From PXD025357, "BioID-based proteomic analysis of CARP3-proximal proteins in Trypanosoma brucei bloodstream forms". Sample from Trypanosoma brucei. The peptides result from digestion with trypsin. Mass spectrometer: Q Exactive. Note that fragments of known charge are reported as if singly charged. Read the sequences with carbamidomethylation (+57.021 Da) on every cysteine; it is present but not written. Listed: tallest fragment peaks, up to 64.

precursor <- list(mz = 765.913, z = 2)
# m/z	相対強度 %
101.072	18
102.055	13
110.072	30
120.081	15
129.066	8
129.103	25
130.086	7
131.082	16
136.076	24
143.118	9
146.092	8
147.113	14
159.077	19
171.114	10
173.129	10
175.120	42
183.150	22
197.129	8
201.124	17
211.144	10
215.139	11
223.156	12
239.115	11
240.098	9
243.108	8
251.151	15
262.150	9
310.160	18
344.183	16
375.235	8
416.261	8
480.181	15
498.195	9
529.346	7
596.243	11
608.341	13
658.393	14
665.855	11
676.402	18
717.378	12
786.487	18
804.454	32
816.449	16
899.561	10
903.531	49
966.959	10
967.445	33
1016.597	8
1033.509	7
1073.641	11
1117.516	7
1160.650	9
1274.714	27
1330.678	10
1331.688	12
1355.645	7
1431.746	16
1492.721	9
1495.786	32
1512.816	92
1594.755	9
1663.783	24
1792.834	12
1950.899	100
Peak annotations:
* 175.120 = y1
* 416.261 = y3
* 529.346 = y4
* 658.393 = y5
* 786.487 = y6
* 899.561 = y7
* 608.341 = y10 2+
* 1330.678 = y11
* 665.855 = y11 2+
* 1431.746 = y12
* 201.124 = b2
* 173.129 = a2
* 101.072 = imm. Q
* 102.055 = imm. E
* 1331.688 = y11 isotope
Candidates:
* VTDSNDIKEILQR (prob. 99%)
Mods: none
Elemental formula: C64H111N19O24
Share of listed intensity explained: 20%
Bonds covered: 9 of 12
Protein match: GTPase activating protein, putative (Tb10.6k15.2930, Q38AJ6)
Residues: 443-455
Protein's organism: Trypanosoma brucei
Observed mass: 1529.811 Da
Stretches of unproven order: S4-D6, L11-Q12